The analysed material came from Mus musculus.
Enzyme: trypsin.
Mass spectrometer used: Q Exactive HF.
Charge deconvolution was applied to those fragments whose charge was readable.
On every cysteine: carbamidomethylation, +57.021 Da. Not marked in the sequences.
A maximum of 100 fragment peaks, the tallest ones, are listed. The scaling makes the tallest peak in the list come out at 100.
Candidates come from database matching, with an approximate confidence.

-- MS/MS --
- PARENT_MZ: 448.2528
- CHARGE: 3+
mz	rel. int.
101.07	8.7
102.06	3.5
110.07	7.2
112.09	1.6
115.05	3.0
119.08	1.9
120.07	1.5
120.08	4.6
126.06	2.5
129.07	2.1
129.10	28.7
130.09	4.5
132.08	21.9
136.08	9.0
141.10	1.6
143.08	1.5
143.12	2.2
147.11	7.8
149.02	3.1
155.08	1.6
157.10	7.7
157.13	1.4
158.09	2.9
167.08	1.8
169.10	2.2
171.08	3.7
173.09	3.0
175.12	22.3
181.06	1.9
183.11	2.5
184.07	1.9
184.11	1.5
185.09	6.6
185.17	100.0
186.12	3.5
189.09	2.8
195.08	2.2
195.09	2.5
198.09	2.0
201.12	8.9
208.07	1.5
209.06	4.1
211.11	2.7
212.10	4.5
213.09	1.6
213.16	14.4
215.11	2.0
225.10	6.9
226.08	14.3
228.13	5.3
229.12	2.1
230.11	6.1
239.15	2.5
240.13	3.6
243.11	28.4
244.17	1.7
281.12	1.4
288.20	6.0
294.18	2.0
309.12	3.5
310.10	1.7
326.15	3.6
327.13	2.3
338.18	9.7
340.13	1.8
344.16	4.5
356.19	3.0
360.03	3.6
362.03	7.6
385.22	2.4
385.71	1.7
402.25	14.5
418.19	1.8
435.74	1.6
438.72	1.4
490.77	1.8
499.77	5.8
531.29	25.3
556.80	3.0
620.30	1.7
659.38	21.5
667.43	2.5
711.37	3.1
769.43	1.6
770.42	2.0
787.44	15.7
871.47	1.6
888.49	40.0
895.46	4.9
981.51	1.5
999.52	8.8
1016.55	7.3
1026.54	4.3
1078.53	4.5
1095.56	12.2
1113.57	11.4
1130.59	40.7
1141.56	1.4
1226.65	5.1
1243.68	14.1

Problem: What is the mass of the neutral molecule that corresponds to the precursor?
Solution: The m/z less the proton mass (1.00728), all multiplied by 3, is 1341.737 Da.

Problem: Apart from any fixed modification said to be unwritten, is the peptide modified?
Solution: No modifications to list.

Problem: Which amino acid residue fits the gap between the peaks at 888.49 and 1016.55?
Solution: Subtraction gives 128.06, which matches the residue mass of glutamine (Q) (128.06).

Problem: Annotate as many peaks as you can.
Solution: 175.12 = y1 | 288.20 = y2 | 402.25 = y3 | 531.29 = y4 | 659.38 = y5 | 787.44 = y6 | 888.49 = y7 | 1016.55 = y8 | 1130.59 = y9 | 1243.68 = y10 | 213.16 = b2 | 158.09 = y1-NH3 | 385.22 = y3-NH3 | 769.43 = y6-H2O | 770.42 = y6-NH3 | 385.71 = y6-NH3 2+ | 871.47 = y7-NH3 | 435.74 = y7-H2O 2+ | 999.52 = y8-NH3 | 499.77 = y8-H2O 2+ | 1113.57 = y9-NH3 | 556.80 = y9-H2O 2+ | 1226.65 = y10-NH3 | 185.17 = a2 | 212.10 = internal-QT-H2O | 215.11 = internal-NQ-CO | 228.13 = internal-IN | 230.11 = internal-QT | 243.11 = internal-NQ | 326.15 = internal-NQT-H2O | 344.16 = internal-NQT | 356.19 = internal-INQ | 101.07 = immonium Q | 102.06 = immonium E | 112.09 = immonium R-NH3

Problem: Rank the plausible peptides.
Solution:
1. VINQTQKENLR - almost certain

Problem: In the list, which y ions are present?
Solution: y1, y2, y3, y4, y5, y6, y7, y8, y9 and y10.

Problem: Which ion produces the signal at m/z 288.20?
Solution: The signal at m/z 288.20 is annotated y2: the last 2 residues (LR), charge 1+.

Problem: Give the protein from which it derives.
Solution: Large ribosomal subunit protein uL29 (Rpl35, Q6ZWV7), residues 60 to 70.

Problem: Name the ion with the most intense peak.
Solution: The m/z 185.17 peak is a2, meaning the first 2 residues (VI), charge 1+, minus CO.